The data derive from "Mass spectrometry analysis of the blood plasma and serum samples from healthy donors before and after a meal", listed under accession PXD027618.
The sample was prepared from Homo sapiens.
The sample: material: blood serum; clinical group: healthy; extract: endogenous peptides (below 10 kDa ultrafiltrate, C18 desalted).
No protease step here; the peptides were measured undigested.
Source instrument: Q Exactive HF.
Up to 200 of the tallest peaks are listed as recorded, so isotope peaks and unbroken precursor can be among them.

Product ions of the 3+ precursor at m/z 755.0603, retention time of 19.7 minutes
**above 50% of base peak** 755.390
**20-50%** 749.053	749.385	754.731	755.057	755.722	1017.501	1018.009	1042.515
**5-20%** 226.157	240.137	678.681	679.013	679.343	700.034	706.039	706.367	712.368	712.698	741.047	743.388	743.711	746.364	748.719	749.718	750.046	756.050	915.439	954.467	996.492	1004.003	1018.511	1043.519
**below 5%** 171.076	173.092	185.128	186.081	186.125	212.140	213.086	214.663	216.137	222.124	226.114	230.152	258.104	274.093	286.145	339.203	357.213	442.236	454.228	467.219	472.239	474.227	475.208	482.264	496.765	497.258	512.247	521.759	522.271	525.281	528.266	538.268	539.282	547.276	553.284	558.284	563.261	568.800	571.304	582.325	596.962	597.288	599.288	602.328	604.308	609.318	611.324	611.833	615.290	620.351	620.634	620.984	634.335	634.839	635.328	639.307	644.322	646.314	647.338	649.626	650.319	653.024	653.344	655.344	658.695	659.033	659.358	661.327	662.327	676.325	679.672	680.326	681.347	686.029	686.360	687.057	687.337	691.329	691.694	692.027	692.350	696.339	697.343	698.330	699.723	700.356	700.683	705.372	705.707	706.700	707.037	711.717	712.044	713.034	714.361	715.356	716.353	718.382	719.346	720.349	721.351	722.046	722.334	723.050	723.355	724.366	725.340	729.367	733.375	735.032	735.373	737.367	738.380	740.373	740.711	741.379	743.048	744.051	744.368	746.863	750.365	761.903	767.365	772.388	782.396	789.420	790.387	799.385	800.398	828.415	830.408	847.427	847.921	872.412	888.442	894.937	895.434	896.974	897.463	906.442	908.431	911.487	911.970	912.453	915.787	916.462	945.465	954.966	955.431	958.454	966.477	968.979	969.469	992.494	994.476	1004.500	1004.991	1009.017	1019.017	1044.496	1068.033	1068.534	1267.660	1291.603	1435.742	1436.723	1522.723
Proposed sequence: KTPDGNKSPAPKPSDLRPGDVS
Confidence: probable
Runners-up: none close
Calculated monoisotopic mass: 2262.1604 Da | Share of listed intensity explained: 53% | Backbone bonds with an ion: 11 of 21 | Precursor neutral mass: 2262.159 Da
Fragment annotation:
| m/z | ion |
|---|---|
| 755.390 | prec(3+) 13C |
| 755.057 | prec(3+) |
| 755.722 | prec(3+) 13C2 |
| 749.385 | prec-H2O(3+) 13C |
| 1018.009 | y20(2+) 13C |
| 1017.501 | y20(2+) |
| 749.053 | prec-H2O(3+) |
| 1042.515 | y10 |
| 749.718 | prec-H2O(3+) 13C2 |
| 743.388 | y7 |
| 679.013 | y20(3+) 13C |
| 678.681 | y20(3+) |
| 1018.511 | y20(2+) 13C2 |
| 1043.519 | y10 13C |
| 750.046 | prec-H2O(3+) 13C3 |
| 756.050 | prec(3+) 13C3 |
| 679.343 | y20(3+) 13C2 |
| 996.492 | b10 |
| 911.487 | y18(2+) |
| 230.152 | b2 |
| 611.324 | b12(2+) |
| 1267.660 | y12 |
| 661.327 | y13-NH3(2+) |
| 1019.017 | y20(2+) 13C3 |
| 521.759 | y10(2+) |
| 1068.033 | y21(2+) |
| 1068.534 | y21(2+) 13C |
| 908.431 | b9-NH3 |
| 828.415 | b8 |
| 945.465 | y9 |
| 1009.017 | y20-NH3(2+) |
| 718.382 | y14(2+) |
| 212.140 | b2-H2O |
| 454.228 | b9-H2O(2+) |
| 761.903 | y15(2+) |
| 1435.742 | y14 |
| 634.335 | y12(2+) |
| 512.247 | int PDGNK |
| 634.839 | y12(2+) 13C |
| 968.979 | y19(2+) |
| 679.672 | y20(3+) 13C3 |
| 538.268 | b11-H2O(2+) |
| 442.236 | b4 |
| 602.328 | b12-H2O(2+) |
| 547.276 | b11(2+) |
Probably co-isolated: EKVDVGKDQEFTVKSKGAGGQG, 3+, precursor 755.39. Ions: b3 357.213, b4 472.239, b5 571.304, y9 789.420